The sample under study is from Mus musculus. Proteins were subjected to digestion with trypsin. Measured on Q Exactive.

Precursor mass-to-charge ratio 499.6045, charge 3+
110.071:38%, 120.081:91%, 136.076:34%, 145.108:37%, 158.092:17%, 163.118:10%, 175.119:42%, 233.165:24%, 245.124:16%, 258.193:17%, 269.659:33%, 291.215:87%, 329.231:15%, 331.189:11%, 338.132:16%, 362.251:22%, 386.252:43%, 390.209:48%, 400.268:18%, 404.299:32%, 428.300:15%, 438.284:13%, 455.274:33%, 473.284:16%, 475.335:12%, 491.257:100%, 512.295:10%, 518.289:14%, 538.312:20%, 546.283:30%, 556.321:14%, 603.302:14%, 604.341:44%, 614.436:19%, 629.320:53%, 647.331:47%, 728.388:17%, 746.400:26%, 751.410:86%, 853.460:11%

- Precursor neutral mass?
  1495.792 Da, the result of (m/z minus 1.00728) times 3.

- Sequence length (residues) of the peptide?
  13 residues.

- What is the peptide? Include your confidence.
  (+144.10)-LAGC(+57.02)TVFITGASR (0.99)

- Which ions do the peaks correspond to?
  175.119 (y1); 390.209 (y4); 491.257 (y5); 604.341 (y6); 751.410 (y7); 258.193 (b1); 329.231 (b2); 386.252 (b3); 546.283 (b4); 647.331 (b5); 746.400 (b6); 158.092 (y1-NH3); 245.124 (y2-NH3); 629.320 (b5-H2O); 728.388 (b6-H2O); 518.289 (a4); 120.081 (imm F); 145.108 (whole tag)

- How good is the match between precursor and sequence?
  Taking 499.6052 as the calculated m/z, the error equals -1.5 ppm.

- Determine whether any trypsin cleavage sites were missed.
  Zero missed sites.

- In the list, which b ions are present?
  b1, b2, b3, b4, b5 and b6.